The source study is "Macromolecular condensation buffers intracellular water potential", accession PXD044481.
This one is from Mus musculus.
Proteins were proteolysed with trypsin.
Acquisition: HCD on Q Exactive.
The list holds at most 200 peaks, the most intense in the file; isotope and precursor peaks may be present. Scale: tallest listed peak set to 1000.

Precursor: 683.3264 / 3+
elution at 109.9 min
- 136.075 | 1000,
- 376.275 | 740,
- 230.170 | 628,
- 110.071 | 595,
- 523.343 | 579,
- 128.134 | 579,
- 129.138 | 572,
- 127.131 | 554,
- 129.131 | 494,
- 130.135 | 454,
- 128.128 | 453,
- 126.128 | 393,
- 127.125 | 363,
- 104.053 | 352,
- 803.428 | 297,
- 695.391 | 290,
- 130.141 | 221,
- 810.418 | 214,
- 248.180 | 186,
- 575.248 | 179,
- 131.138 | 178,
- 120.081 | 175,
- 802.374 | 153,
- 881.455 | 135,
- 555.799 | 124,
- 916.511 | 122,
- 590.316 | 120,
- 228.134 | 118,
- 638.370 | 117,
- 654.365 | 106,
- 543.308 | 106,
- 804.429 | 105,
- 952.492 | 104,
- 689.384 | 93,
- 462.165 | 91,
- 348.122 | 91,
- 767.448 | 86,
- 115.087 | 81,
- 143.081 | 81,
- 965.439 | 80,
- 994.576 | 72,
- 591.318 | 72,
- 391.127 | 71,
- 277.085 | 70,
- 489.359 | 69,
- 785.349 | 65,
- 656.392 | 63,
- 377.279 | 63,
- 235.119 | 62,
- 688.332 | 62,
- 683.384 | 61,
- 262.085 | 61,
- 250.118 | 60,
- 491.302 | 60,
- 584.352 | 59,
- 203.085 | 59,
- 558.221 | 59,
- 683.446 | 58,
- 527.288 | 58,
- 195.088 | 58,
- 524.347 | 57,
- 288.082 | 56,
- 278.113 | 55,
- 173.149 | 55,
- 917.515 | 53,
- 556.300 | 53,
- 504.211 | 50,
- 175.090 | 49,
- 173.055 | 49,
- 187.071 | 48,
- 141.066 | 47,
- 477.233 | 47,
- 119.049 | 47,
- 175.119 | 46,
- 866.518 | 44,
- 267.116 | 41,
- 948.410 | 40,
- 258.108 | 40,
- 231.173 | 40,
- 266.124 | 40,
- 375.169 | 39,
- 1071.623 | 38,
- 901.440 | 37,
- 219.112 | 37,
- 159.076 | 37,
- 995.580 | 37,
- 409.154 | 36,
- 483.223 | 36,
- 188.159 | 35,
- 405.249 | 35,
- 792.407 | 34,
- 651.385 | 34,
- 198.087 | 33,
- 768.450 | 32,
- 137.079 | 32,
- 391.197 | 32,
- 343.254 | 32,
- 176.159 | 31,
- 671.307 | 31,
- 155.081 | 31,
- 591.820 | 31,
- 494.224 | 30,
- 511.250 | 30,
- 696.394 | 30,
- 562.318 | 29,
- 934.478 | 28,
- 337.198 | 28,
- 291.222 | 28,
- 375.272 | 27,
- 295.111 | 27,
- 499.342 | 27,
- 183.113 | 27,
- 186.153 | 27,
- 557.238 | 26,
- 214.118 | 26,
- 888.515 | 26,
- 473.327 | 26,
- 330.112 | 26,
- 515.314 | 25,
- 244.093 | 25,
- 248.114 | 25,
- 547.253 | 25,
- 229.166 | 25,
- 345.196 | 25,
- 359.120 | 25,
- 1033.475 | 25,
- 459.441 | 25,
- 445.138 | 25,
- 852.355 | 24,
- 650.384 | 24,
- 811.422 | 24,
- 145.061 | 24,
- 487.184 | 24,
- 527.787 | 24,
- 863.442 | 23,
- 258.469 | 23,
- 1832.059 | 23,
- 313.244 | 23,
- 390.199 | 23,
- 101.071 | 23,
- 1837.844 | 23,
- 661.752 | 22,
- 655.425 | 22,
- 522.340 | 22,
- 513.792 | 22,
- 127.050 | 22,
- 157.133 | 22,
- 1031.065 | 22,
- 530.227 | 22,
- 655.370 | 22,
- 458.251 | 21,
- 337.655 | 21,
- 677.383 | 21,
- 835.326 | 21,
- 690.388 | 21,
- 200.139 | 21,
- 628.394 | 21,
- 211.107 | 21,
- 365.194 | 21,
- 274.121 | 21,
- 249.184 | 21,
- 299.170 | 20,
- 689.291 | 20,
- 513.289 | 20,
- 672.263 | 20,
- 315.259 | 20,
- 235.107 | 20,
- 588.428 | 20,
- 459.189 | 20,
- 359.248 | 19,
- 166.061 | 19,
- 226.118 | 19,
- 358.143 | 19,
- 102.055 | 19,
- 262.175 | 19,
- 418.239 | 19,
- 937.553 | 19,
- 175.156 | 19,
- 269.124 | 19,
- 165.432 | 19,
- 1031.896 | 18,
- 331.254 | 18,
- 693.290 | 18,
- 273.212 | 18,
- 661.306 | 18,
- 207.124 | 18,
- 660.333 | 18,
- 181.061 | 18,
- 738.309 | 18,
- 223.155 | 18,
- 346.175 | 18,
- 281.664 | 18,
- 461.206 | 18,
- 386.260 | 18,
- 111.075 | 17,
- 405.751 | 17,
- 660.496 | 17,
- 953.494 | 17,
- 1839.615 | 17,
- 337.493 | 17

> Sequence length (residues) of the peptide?
16 residues in total.

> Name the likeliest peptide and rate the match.
LNM[Oxidation]EAINYMAADGDFK[TMT6plex], confident

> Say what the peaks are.
102.06	E immonium
104.05	M immonium
115.09	internal-AA-CO
120.08	F immonium
126.13	reporter
127.13	reporter
127.13	reporter
128.13	reporter
128.13	reporter
129.13	reporter
129.14	reporter
130.14	reporter
130.14	reporter
131.14	reporter
136.08	Y immonium
137.08	Y immonium isotope
143.08	internal-AA
145.06	internal-DG-CO
159.08	internal-AD-CO
173.06	internal-DG
175.09	internal-MA-CO
187.07	internal-AD
200.14	a_2
203.09	internal-MA
211.11	b_2-NH3
228.13	b_2
230.17	cleaved tag
231.17	cleaved tag isotope
244.09	internal-ADG
250.12	internal-NY-CO
258.11	internal-AAD
262.09	internal-NM[Oxidation]
262.18	y_2(2+)
267.12	internal-YM-CO
274.12	internal-MAA
277.09	internal-M[Oxidation]E
278.11	internal-NY
288.08	internal-DGD
295.11	internal-YM
299.17	internal-AIN
330.11	internal-M[Oxidation]EA-H2O
348.12	internal-M[Oxidation]EA
358.14	b_3-NH3
359.12	internal-ADGD
359.25	y_1-NH3
375.17	b_3
376.28	y_1
377.28	y_1 isotope
391.13	internal-NM[Oxidation]E
391.20	internal-INY
409.15	internal-NYM
461.21	internal-M[Oxidation]EAI
462.17	internal-NM[Oxidation]EA
487.18	b_4-NH3
504.21	b_4
511.25	b_5-CH4SO
523.34	y_2
524.35	y_2 isotope
547.25	a_5
557.24	b_5-H2O
558.22	b_5-NH3
575.25	b_5
638.37	y_3
660.33	a_6
671.31	b_6-NH3
677.38	y_4-H2O
688.33	b_6
695.39	y_4
696.39	y_4 isotope
785.35	b_7-NH3
792.41	y_5-H2O
802.37	b_7
810.42	y_5
811.42	y_5 isotope
863.44	y_6-H2O
881.46	y_6
901.44	b_8-CH4SO
934.48	y_7-H2O
948.41	b_8-NH3
952.49	y_7
953.49	y_7 isotope
965.44	b_8

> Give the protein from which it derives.
Galectin-1 (Lgals1, P16045), residues 113 to 128.

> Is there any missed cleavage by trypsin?
Missed sites: 0.

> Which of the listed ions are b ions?
b2, b3, b4, b5, b6, b7 and b8.